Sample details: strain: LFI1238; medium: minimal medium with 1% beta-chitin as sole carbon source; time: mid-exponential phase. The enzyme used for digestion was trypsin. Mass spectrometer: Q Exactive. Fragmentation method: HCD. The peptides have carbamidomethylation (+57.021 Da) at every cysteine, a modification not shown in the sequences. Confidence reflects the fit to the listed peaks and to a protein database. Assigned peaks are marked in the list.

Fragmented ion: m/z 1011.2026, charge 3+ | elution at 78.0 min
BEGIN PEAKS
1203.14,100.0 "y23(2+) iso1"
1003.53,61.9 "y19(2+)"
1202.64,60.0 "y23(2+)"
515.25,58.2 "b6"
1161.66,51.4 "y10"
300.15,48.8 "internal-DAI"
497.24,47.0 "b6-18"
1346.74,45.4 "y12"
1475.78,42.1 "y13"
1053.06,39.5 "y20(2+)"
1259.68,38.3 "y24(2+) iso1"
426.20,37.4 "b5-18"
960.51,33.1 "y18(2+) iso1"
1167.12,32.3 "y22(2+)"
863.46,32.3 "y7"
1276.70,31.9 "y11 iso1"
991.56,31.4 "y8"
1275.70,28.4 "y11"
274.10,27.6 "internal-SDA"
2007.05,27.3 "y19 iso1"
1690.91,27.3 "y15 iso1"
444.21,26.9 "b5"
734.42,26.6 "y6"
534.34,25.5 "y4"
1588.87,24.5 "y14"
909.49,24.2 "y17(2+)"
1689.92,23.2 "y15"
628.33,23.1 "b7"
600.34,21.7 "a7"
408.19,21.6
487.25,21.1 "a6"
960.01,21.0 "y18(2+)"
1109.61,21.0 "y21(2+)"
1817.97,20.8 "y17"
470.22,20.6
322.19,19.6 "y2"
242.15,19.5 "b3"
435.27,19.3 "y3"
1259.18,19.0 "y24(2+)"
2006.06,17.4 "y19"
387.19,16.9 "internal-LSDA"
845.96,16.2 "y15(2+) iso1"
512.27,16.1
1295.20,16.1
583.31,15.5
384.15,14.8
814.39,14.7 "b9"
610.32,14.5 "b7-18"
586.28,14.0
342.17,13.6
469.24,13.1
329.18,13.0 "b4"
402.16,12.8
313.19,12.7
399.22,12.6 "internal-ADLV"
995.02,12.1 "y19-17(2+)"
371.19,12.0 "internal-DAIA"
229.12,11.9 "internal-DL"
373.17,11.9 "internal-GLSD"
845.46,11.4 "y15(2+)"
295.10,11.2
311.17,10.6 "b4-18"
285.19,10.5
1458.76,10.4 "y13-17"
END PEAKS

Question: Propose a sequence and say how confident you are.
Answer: AGLSDAIADLVSTGATLEANGLKEAEVIFR
Estimated confidence: near certain

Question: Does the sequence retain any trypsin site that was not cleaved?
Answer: The sequence shows 1: after K23.

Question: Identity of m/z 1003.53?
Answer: At m/z 1003.53 the ion is y19(2+), which denotes the last 19 residues (STGATLEANGLKEAEVIFR), charge 2+.

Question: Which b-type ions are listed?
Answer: b3, b4, b5, b6, b7 and b9.

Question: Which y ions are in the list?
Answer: y2, y3, y4, y6, y7, y8, y10, y11, y12, y13, y14, y15, y17, y18, y19, y20, y21, y22, y23 and y24.